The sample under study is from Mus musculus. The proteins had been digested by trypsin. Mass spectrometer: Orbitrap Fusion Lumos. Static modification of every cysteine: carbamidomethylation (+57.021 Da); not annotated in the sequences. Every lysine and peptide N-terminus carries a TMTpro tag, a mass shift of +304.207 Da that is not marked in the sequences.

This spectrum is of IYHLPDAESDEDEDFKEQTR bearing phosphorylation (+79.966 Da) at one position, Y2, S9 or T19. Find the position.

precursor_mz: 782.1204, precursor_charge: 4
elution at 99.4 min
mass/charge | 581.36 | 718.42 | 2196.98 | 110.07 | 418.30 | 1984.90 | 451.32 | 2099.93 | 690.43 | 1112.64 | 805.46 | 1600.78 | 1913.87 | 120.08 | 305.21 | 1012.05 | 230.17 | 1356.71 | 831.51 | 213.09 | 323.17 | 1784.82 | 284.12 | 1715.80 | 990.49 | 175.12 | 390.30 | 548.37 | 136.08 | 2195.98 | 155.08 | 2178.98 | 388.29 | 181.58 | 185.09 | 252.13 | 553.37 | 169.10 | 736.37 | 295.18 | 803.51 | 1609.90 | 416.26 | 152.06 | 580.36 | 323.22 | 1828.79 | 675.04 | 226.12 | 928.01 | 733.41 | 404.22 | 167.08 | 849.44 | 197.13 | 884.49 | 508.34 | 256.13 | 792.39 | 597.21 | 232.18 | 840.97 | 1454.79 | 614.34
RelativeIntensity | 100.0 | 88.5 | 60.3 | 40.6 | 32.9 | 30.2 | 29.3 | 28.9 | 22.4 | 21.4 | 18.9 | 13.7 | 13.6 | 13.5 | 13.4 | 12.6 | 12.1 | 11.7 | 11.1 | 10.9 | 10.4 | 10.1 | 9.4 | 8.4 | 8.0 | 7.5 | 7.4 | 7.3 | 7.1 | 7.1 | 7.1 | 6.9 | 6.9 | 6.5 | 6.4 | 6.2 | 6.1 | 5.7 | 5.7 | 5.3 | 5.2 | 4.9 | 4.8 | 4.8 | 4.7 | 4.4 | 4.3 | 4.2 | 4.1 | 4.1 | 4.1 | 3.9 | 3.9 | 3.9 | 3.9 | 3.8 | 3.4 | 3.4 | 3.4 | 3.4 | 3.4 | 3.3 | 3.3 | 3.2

Evidence: b2 at 581.36, b3 at 718.42 and b4 at 831.51. Fits S9. Does not fit Y2. The evidence from y6 at 1112.64, y8 at 1356.71 and y10 at 1600.78 fits S9 and not T19. The modification is placed on S9, which gives IYHLPDAES[Phospho]DEDEDFKEQTR.

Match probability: 0.99
What each peak is: 110.07: imm. H, 120.08: imm. F, 136.08: imm. Y, 175.12: y1, 185.09: PD-CO internal, 213.09: PD internal, 284.12: PDA internal, 305.21: tag ion, 390.30: a1, 404.22: y3, 416.26: b4(2+), 418.30: b1, 553.37: a2, 581.36: b2, 614.34: y7(2+), 690.43: a3, 718.42: b3, 736.37: y9(2+), 803.51: a4, 831.51: b4, 1112.64: y6, 1356.71: y8, 1600.78: y10, 1715.80: y11, 1784.82: y12-H3PO4, 1913.87: y13-H3PO4, 1984.90: y14-H3PO4, 2099.93: y15-H3PO4, 2196.98: y16-H3PO4